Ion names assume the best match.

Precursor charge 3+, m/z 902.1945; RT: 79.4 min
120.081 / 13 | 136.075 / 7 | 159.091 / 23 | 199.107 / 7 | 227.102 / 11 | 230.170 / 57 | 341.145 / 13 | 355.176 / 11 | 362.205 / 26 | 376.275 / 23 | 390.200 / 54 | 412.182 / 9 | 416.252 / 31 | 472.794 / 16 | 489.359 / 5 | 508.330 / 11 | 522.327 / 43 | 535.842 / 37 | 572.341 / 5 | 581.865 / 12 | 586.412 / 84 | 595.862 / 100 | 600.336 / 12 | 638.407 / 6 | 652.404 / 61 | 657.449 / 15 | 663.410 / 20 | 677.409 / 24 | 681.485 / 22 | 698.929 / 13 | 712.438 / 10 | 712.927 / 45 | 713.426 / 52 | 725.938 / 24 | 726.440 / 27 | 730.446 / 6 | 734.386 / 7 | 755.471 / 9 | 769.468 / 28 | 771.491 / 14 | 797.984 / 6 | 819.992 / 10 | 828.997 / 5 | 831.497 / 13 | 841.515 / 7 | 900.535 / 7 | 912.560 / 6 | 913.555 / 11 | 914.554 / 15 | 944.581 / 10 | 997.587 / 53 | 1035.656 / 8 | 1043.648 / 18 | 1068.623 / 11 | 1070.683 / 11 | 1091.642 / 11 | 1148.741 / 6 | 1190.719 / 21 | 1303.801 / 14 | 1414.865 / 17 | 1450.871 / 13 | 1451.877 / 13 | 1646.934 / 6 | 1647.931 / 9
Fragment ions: y1 at 376.275, y2 at 489.359, y3 at 586.412, y4 at 657.449, y5 at 771.491, y6 at 900.535, y7 at 997.587, y8 at 1068.623, b3 at 831.497, b3^2+ at 416.252, b4 at 944.581, b4^2+ at 472.794, b5 at 1043.648, b5^2+ at 522.327, b6 at 1190.719, b6^2+ at 595.862, b7 at 1303.801, b7^2+ at 652.404, b8 at 1450.871, b8^2+ at 725.938, internal-PE-28 at 199.107, internal-PE at 227.102, internal-PEN at 341.145, internal-WAP at 355.176, internal-APEN at 412.182, imm(F) at 120.081, imm(W) at 159.091, intact tag at 230.170, b8^2+ iso1 at 726.440, b8 iso1 at 1451.877
Call: (+229.16)-K(+229.16)EDLVFIFWAPENAPLK(+229.16)
How sure: near certain
Modifications: a TMT 6/10/11-plex tag on the N-terminus, a TMT 6/10/11-plex tag on K1 and a TMT 6/10/11-plex tag on K17
Molecular formula: C122[13C]12H205N24[15N]3O31
Bond coverage: 14 of 16
Taxon: Mus musculus
Order not shown by the fragments: K1-D3

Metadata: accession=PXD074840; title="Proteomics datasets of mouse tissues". Derived from Mus musculus. Conditions of this sample: strain: C57BL/6N; sex: male and female mixed in TMT set. Proteins were cut into peptides with trypsin. Precursors were fragmented using HCD; instrument: Orbitrap Exploris 240.